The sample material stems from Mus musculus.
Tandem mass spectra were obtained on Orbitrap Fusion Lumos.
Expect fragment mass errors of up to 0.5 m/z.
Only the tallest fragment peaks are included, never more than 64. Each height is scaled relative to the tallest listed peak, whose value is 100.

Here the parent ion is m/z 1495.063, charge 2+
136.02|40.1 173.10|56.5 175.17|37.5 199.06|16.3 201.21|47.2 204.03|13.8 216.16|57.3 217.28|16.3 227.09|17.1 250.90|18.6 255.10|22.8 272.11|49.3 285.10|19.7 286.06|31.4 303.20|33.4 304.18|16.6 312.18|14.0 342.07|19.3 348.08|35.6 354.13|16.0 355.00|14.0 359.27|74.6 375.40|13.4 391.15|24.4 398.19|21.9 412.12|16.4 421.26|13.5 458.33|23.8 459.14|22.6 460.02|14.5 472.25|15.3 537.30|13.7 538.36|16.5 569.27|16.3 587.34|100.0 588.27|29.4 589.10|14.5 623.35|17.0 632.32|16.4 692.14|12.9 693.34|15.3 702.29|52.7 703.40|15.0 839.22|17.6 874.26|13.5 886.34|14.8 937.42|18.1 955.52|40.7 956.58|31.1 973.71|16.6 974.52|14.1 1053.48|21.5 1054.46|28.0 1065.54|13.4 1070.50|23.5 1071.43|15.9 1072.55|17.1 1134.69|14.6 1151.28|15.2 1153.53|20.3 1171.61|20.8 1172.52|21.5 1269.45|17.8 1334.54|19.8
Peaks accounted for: no ion series assigned
Top hit: no confident match
Measured neutral mass: 2988.111 Da